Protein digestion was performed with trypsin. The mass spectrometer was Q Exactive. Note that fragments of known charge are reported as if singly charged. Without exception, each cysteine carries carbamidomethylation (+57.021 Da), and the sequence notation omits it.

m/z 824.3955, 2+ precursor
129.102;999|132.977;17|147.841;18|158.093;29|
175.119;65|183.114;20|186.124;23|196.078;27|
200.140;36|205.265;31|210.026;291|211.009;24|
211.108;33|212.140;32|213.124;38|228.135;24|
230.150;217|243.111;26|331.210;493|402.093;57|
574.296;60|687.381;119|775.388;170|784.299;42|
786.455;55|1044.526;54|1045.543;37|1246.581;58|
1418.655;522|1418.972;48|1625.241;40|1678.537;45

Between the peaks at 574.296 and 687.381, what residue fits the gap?
It works out to 113.085, which fits leucine or isoleucine (L/I) (residue mass 113.084).

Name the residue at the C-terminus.
Arginine, symbol R.

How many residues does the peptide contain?
15 residues in total.

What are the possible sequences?
TKGDSDEEVIQDGVR, probability 99%

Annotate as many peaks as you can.
158.093 -> y1-NH3, 175.119 -> y1, 186.124 -> int KG, 212.140 -> b2-H2O, 213.124 -> b2-NH3, 230.150 -> b2, 331.210 -> y3, 574.296 -> y5, 687.381 -> y6, 786.455 -> y7, 1044.526 -> y9

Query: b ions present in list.
b2.

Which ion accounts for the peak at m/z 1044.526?
m/z 1044.526 = y9; the last 9 residues (EEVIQDGVR), charge 1+.

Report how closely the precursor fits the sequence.
theoretical_mz=824.3947; error=+1.0 ppm.